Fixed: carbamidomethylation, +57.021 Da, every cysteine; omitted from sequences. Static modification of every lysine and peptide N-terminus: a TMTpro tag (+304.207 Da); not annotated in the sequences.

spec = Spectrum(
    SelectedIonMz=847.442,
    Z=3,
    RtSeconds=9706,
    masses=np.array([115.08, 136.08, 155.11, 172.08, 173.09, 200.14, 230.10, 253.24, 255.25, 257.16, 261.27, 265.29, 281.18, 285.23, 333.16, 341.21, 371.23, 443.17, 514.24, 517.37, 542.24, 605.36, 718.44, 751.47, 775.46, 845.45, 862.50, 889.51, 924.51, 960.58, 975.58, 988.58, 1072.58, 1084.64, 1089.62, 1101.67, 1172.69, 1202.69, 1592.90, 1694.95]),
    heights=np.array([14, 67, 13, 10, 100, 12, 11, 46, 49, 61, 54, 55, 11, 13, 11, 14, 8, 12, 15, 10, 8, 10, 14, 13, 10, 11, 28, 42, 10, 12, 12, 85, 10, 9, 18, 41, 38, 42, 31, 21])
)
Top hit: IVSNSGLNIYNLYAPCAGGVPG
Reliability: 0.90
Chemical formula: C107[13C]7H179N27[15N]2O34S | Monoisotopic mass: 2539.3065 Da | Bond coverage: 7 of 21 | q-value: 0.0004 | Measured neutral mass: 2539.304 Da | Specificity: one end was not made by the enzyme | Order taken from the database: I1-V2, S3-N4, S5-G6, I9-L12, Y13-V20, P21-G22
Fragment matches:
y2 173.09
immonium Y 136.08
b12 1592.90
b6 862.50
b8 1089.62
b4 718.44
internal PCAGG 443.17
b7 975.58
b2 517.37
internal PCAGGV 542.24

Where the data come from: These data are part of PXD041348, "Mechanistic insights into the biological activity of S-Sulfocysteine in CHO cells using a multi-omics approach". Taxonomy: Cricetulus griseus. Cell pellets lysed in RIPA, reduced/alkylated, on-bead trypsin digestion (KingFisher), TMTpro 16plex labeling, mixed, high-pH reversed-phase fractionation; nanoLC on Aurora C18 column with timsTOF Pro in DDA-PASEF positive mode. Sample details: run type: fraction series; strain: CHO-K1 GS; material: cells; extract: tryptic peptides, high pH reversed-phase fraction; fraction: fraction 4. Cleavage enzyme: trypsin. Instrument of acquisition: timsTOF Pro.